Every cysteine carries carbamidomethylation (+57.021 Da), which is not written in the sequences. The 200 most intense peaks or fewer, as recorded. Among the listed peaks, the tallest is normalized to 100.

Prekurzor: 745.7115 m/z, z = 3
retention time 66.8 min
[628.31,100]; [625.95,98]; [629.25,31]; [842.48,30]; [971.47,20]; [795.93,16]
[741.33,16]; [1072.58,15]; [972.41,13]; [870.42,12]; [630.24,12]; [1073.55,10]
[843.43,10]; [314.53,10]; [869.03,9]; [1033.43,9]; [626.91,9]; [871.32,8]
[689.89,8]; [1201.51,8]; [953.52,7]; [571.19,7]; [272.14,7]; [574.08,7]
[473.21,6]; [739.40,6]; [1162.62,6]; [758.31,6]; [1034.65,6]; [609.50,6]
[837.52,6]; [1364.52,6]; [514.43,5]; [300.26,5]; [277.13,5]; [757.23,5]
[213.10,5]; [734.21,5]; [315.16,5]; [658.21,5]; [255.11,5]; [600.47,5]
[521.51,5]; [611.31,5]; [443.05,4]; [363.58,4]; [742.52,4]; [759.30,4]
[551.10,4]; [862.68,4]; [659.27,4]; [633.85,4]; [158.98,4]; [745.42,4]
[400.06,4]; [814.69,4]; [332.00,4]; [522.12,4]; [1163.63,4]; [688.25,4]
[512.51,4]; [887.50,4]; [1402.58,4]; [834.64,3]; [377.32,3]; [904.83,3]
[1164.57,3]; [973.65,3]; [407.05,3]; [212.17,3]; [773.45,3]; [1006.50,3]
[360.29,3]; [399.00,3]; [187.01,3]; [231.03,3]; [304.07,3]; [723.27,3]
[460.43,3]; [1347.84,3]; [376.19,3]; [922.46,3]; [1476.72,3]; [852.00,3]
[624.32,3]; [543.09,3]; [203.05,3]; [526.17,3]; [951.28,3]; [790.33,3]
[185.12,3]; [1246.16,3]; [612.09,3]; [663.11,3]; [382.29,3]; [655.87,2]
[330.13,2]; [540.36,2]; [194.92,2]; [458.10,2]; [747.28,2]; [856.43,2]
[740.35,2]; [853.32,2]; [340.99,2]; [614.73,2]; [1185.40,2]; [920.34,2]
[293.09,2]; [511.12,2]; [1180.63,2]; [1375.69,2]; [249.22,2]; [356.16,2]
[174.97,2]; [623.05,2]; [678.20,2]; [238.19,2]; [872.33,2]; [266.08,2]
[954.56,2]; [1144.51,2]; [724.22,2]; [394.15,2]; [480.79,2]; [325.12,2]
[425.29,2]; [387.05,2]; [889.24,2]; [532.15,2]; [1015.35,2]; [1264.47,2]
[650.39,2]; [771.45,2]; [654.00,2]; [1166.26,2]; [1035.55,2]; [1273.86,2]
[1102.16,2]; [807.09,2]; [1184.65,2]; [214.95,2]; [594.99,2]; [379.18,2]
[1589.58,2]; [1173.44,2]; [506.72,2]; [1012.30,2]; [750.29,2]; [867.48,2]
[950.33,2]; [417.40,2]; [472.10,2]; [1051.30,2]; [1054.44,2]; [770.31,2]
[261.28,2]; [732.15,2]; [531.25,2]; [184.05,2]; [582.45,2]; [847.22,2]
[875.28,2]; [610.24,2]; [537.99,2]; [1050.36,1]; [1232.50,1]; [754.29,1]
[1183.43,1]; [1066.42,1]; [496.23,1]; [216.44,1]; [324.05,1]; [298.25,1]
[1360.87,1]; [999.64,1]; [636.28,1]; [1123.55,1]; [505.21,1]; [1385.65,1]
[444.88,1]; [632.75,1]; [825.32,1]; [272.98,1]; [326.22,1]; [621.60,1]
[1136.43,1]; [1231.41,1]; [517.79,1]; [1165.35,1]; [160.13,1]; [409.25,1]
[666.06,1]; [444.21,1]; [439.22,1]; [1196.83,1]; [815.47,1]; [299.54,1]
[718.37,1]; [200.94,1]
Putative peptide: WLKDDVLYETETLPNLER isolated at M+1 - less likely, 30%; else another sequence or form - more likely than not, 70%
Neutral mass: 2234.113 Da (M+1 peak)
Peak annotations: 174.97: y1; 300.26: b2; 304.07: y2; 314.53: y5^2; 628.31: y5; 629.25: y5 M+1; 658.21: b5; 741.33: y6; 742.52: y6 M+1; 757.23: b6; 842.48: y7; 843.43: y7 M+1; 870.42: b7; 871.32: b7 M+1; 971.47: y8; 972.41: y8 M+1; 1033.43: b8; 1072.58: y9; 1073.55: y9 M+1; 1162.62: b9; 1163.63: b9 M+1; 1201.51: y10

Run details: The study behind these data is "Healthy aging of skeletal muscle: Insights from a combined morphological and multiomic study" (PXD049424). Species of origin: Homo sapiens. Recorded for this sample: material: skeletal muscle biopsy; clinical group: healthy (no neuromuscular disorder); extract: whole tissue protein lysate, tryptic digest. Digestion enzyme: trypsin. Peptides were fragmented with HCD and the spectra were recorded on Orbitrap Fusion Lumos. Fragment m/z values are accurate only to about 0.5.